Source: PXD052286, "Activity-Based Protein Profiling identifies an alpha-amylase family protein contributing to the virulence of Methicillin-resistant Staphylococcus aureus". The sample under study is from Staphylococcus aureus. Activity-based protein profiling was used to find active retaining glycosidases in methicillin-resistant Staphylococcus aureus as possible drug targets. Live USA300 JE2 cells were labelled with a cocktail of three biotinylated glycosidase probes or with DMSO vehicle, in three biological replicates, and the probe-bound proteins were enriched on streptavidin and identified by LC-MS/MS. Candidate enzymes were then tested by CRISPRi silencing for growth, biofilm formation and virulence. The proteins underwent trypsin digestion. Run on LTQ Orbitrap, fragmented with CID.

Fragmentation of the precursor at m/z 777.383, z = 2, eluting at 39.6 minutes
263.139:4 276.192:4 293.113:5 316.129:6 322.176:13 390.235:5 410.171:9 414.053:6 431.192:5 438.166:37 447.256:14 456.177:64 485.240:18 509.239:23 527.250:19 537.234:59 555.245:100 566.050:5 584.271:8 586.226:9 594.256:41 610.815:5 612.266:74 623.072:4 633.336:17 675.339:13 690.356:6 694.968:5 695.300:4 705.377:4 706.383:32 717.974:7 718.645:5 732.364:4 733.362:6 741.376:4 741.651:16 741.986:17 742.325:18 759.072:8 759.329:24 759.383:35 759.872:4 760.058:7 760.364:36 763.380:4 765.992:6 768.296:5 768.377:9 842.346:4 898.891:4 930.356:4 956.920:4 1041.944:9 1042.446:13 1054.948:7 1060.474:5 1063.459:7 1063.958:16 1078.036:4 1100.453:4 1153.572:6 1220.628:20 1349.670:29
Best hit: unidentified
Precursor neutral mass: 1552.751 Da